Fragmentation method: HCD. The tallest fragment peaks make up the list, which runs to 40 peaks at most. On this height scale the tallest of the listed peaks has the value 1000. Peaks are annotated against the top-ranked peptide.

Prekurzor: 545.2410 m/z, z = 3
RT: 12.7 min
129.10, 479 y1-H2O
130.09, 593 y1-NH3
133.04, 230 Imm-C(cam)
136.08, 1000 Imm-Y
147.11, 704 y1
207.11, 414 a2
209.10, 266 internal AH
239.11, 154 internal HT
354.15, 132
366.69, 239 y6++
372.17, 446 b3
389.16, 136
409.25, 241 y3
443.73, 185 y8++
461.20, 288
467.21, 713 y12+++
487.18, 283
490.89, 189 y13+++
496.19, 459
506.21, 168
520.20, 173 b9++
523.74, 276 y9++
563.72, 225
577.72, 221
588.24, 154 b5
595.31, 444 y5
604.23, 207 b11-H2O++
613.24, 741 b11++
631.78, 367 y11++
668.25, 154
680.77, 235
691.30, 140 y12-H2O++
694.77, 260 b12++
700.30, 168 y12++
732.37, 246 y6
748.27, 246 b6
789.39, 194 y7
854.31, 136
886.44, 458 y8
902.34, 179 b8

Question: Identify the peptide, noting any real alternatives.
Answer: YAHTDC[Carbamidomethyl]PGHADYVK, confident